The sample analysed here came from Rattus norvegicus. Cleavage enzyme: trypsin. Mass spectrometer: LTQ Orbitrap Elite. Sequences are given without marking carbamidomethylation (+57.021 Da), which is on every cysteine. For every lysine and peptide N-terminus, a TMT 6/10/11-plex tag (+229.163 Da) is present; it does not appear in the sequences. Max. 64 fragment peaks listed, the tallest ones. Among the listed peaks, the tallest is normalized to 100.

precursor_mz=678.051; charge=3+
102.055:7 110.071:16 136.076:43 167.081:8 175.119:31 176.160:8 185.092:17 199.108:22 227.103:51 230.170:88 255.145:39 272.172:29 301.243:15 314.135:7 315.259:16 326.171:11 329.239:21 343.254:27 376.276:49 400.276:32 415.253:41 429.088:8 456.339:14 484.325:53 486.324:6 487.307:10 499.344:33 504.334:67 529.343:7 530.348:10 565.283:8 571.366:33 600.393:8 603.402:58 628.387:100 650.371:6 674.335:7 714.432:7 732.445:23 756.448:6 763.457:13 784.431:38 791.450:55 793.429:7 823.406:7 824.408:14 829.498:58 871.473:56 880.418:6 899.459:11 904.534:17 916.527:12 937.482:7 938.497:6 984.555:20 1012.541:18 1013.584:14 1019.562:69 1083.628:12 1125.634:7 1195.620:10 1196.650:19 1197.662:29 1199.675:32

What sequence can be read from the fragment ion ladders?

In neutral form, the 3+ precursor at m/z 678.051 has a mass of 2031.131 Da.

The y-ion series, read from the C-terminus, with a start of 19.018 (water plus a proton):
y1 376.276: +357.258 = K(+229.16)
y2 504.334: +128.058 = Q
y3 603.402: +99.068 = V
y4 732.445: +129.043 = E
y5 829.498: +97.053 = P
y6 916.527: +87.029 = S
y7 1013.584: +97.057 = P
Last y ion to MH+: 1018.55 = a gap that this step does not resolve

b ions read from the N-terminal end; the starting point is a proton (1.007):
b1 329.239: +328.232 = V with the terminal +229.16
b2 400.276: +71.037 = A
b3 499.344: +99.068 = V
b4 628.387: +129.043 = E
b5 791.450: +163.063 = Y
b6 904.534: +113.084 = L/I
b7 1019.562: +115.028 = D

So the match is VAVEYLDPSPEVQK, and its mass works out to 2031.129 Da. Telling L from I takes more than these masses.

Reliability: confident, 99%
Annotated peaks: [(376.276, "y1"), (504.334, "y2"), (603.402, "y3"), (732.445, "y4"), (829.498, "y5"), (415.253, "y5^2"), (916.527, "y6"), (1013.584, "y7"), (329.239, "b1"), (400.276, "b2"), (499.344, "b3"), (628.387, "b4"), (791.450, "b5"), (904.534, "b6"), (1019.562, "b7"), (486.324, "y2-18"), (487.307, "y2-17"), (714.432, "y4-18"), (301.243, "a1"), (600.393, "a4"), (763.457, "a5"), (167.081, "int. PS-18"), (185.092, "int. PS"), (199.108, "int. PE-28"), (227.103, "int. PE"), (314.135, "int. SPE"), (326.171, "int. LDP"), (102.055, "imm E"), (136.076, "imm Y"), (230.170, "tag ion")]